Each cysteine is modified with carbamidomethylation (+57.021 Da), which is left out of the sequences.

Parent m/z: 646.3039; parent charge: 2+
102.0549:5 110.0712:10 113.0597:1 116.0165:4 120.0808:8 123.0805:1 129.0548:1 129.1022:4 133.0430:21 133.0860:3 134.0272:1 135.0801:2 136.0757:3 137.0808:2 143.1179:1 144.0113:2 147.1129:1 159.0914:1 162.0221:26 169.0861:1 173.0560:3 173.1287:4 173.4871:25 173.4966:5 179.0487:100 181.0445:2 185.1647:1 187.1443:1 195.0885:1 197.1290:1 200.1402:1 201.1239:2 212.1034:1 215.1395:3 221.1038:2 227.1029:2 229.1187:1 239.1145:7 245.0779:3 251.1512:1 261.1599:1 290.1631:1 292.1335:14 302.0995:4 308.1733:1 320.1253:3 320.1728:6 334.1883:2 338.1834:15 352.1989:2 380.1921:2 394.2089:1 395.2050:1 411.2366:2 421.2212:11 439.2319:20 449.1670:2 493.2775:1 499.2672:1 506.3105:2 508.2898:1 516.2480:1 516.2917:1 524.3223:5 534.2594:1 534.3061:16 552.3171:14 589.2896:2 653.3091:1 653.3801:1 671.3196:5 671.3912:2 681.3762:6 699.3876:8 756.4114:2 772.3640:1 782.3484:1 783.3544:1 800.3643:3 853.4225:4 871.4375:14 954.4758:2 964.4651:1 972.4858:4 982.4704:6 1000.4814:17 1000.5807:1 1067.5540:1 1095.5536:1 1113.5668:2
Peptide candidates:
  SLHTLFGDELC (confident)
PTMs: only the fixed ones
Elemental formula: C56H86N14O19S
Mass error: +1.4 ppm
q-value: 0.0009
Protein match: Albumin (ALB, P02769)
Species: Bos taurus
Observed mass: 1290.593 Da
Termini: one end was not made by the enzyme
Order not fixed by the main ion series: S1-L2
Explained peaks:
mz,ion
179.0487,y1
292.1335,y2
201.1239,b2
338.1834,b3
439.2319,b4
552.3171,b5
699.3876,b6
756.4114,b7
871.4375,b8
1000.4814,b9
1113.5668,b10
320.1728,b3-H2O
421.2212,b4-H2O
534.3061,b5-H2O
681.3762,b6-H2O
853.4225,b8-H2O
982.4704,b9-H2O
1095.5536,b10-H2O
173.1287,a2
411.2366,a4
524.3223,a5
671.3912,a6
972.4858,a9
173.0560,int(GD)
187.1443,int(TL-CO)
197.1290,int(TL-H2O)
215.1395,int(TL)
221.1038,int(HT-H2O)
239.1145,int(HT)
245.0779,int(DE)
251.1512,int(LH)
261.1599,int(LF)
302.0995,int(GDE)
320.1253,int(FGD)
334.1883,int(LHT-H2O)
352.1989,int(LHT)
449.1670,int(FGDE)
499.2672,int(HTLF)
102.0549,Imm-E
110.0712,Imm-H
120.0808,Imm-F
133.0430,Imm-C(cam)

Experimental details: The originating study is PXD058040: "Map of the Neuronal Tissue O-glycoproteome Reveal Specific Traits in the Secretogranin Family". Taxonomy: Homo sapiens. Conditions of this sample: strain: SH-SY5Y; material: conditioned culture medium (secretome); genotype: wild type; medium: serum-free RPMI. Protease for the digest: trypsin. Setup: Orbitrap Fusion, HCD.